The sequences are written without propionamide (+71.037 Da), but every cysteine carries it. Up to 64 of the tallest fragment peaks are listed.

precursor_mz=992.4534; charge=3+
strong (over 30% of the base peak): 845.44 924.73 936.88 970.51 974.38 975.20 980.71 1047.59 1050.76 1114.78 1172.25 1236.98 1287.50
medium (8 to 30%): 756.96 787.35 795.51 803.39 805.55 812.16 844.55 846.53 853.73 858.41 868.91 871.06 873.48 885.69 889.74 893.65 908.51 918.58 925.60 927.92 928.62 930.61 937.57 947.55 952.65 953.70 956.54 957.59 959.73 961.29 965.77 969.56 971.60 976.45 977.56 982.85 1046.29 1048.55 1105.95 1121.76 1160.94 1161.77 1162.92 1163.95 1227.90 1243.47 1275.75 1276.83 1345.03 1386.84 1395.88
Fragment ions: 1172.25: y19++; 1287.50: y21++; 1236.98: y20++; 1050.76: y17++; 1114.78: y18++; 936.88: y15++; 893.65: y14++; 812.16: y13++; 928.62: y7+
Top hit: VSTDTEDQINSYNSQVEHYTEFIQK - fairly confident, 90%
Mods: none
Molecular formula: C128H191N33O49
Bond coverage: 9 of 24
Protein: Recombinase Tn1549-like, CTn2-Orf34 (CD630_04360, Q188M4)
Residues: 35-59
Organism: Clostridioides difficile
Measured neutral mass: 2974.338 Da
Residues the ladder does not order: V1-D4, I9-N10, N13-H18, Y19-K25

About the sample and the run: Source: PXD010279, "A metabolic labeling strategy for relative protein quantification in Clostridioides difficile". The sample comes from Clostridioides difficile 630. The study establishes 15N metabolic labeling for relative protein quantification in Clostridioides difficile 630Δerm. Cytosolic proteomes of cells grown in complex medium (BHI) and two minimal media (CDMM, CDCM), harvested in late exponential and early stationary phase in biological triplicates, were spiked with a 15N-labelled heavy standard and compared with label-free quantification (NSAF, LFQ). Experimental condition: strain: 630Δerm; material: cells; extract: cytosolic protein fraction; medium: brain heart infusion (BHI) complex medium; time: late exponential phase; internal standard: 15N-labelled cells grown on 15N-CDCM. The proteins underwent trypsin digestion. Spectra were recorded on LTQ Orbitrap Velos using CID fragmentation. Fragments were measured at unit resolution, so match them within 0.5 m/z.